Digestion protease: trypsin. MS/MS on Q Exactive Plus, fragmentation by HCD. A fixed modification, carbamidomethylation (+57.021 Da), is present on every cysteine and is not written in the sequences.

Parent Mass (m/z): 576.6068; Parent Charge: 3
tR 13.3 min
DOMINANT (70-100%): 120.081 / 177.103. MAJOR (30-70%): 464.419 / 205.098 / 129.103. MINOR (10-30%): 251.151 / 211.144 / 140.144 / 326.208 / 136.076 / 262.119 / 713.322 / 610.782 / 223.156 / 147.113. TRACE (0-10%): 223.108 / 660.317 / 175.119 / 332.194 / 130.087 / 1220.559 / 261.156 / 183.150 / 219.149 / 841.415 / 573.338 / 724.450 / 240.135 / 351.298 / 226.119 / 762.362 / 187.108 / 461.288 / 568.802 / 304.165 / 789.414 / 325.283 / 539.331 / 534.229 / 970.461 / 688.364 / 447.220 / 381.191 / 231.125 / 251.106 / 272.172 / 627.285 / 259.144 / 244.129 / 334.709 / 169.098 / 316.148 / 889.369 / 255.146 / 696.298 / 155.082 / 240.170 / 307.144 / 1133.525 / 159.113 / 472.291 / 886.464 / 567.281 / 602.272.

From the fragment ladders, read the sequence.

Neutral mass 1726.799 Da (precursor m/z 576.6068, 3+).

y series from the C-terminal end, starting value H2O + H+ (19.018):
y1 147.113: +128.095 = K
y2 261.156: +114.043 = N
y3 332.194: +71.038 = A
y4 447.220: +115.026 = D
y6 713.322: +266.102 = a mass that would fit E + H
y7 841.415: +128.093 = K
y8 970.461: +129.046 = E
y9 1133.525: +163.064 = Y
y10 1220.559: +87.034 = S
How far from the last y ion to MH+? 507.25 = residues not identified by this step

b ladder, read from the N-terminal end, beginning with a proton (1.007):
b2 205.098: +204.091 = a mass that would fit F + G
b3 262.119: +57.021 = G

Between the cleavages of b 262.119 and y 1220.559, by the precursor mass: 246.14 = a mass that would fit F + V

These steps get as far as <204.091>G<246.14>SYEK<266.102>DANK, leaving the gaps open.

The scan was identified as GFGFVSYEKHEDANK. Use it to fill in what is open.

204.091: GF, 204.090 by calculation
246.14: FV, 246.137 by calculation
266.102: HE, 266.102 by calculation
The peptide's calculated mass is 1726.795 Da.

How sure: firm, 99%
Fragment assignments:
ion	m/z
y_1	147.113
y_2	261.156
y_3	332.194
y_4	447.220
y_6	713.322
y_7	841.415
y_8	970.461
y_9	1133.525
y_10	1220.559
y_10²⁺	610.782
y_11²⁺	660.317
y_13²⁺	762.362
b_2	205.098
b_3	262.119
y_1-H2O	129.103
y_1-NH3	130.087
y_2-NH3	244.129
y_6-NH3	696.298
y_10-NH3²⁺	602.272
a_2	177.103
internal-VS-CO	159.113
internal-VS-H2O	169.098
internal-VS	187.108
internal-SY-CO	223.108
internal-SY	251.106
internal-GFV	304.165
imm(F)	120.081
imm(Y)	136.076
Further peaks fit a co-eluting peptide: KGEKDIPGLTDTTVPR (3+, m/z 576.32): y_1 175.119, y_2 272.172, y_4 472.291, y_5 573.338, y_6 688.364, y_7 789.414